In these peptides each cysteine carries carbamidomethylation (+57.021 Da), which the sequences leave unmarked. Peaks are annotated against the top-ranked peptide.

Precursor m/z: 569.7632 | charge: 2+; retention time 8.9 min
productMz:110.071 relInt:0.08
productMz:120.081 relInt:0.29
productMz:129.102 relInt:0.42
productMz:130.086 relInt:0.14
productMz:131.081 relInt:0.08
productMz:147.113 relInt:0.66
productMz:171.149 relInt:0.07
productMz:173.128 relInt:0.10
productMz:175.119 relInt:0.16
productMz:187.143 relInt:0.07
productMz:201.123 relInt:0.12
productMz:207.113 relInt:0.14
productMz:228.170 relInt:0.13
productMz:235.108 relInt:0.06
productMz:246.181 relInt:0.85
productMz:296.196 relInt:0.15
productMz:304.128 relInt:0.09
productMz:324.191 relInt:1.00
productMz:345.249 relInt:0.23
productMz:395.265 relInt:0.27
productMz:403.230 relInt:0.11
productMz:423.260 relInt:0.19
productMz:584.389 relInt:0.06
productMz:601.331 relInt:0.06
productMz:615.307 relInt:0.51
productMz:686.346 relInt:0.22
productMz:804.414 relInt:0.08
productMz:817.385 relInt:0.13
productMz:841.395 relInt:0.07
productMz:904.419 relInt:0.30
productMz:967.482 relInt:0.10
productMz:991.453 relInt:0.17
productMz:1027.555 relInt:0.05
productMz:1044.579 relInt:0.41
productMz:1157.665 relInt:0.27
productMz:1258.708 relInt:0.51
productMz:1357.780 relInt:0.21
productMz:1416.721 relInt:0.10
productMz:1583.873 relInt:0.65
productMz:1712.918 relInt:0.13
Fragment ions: 175.119 [y1]; 403.230 [y3]; 615.307 [y5]; 686.346 [y6]; 817.385 [y7]; 904.419 [y8]; 991.453 [y9]; 235.108 [b2]; 304.128 [b3-H2O]; 207.113 [a2]; 120.081 [immonium F]
Top candidate: FSSMAPDLDR [99%]
Modifications: none
Mass error: -0.5 ppm
Matched intensity: 23%

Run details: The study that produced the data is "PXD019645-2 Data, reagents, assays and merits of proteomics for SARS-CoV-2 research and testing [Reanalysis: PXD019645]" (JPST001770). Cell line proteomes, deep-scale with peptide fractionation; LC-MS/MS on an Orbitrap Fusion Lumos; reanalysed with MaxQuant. Proteins were digested with trypsin. The mass spectrometer was Orbitrap Fusion Lumos.